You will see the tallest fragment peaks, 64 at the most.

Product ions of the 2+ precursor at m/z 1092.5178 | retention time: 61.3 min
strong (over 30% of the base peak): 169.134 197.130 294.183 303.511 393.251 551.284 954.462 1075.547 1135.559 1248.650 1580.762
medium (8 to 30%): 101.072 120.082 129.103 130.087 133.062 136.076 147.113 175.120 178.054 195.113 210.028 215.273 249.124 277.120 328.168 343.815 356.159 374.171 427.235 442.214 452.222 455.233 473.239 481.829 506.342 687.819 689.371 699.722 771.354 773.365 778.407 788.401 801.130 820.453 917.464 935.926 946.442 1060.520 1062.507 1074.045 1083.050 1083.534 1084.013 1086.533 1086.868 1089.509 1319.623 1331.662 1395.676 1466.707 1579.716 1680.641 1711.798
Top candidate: EFPVMNAM[Oxidation]IDEAANEIVFK
Confidence: 90%
PTMs: oxidation on M8
Formula: C97H150N22O31S2
Monoisotopic mass: 2183.0279 Da
Error: -3.1 ppm
Intensity explained: 55%
Peak assignments:
954.462	y17 2+
1580.762	y14
1135.559	y10
197.130	internal PV
294.183	y2
169.134	internal PV-CO
393.251	y3
1248.650	y11
1395.676	y12
455.233	b4-H2O
1466.707	y13
277.120	b2
356.159	b3-H2O
1083.534	parent-H2O 2+
442.214	internal PVMN
820.453	y7
129.103	y1-H2O
249.124	a2
374.171	b3
1084.013	parent-NH3 2+
1711.798	y15
771.354	b7-H2O
130.087	y1-NH3
473.239	b4
506.342	y4
1060.520	parent-CH4SO 2+
147.113	y1
328.168	internal PVM
120.082	imm(F)

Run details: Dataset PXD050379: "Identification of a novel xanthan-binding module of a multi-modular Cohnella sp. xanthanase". This sample is of Cohnella sp. origin. A xanthan-degrading Cohnella sp. isolate from spoiled food thickener was grown on LB, glucose mineral medium or xanthan mineral medium. Culture supernatant secretomes (three biological replicates per medium) were compared by label-free proteomics to find xanthan-induced enzymes, leading to the xanthanase CspXan9 and its novel CBM66 xanthan-binding module. Experimental condition: strain: 56 VKM B-36720; genome: JAZDQE000000000; material: culture supernatant (secretome); extract: in-gel tryptic digest. Protease: trypsin. Spectra from Q Exactive HF, fragmentation method HCD.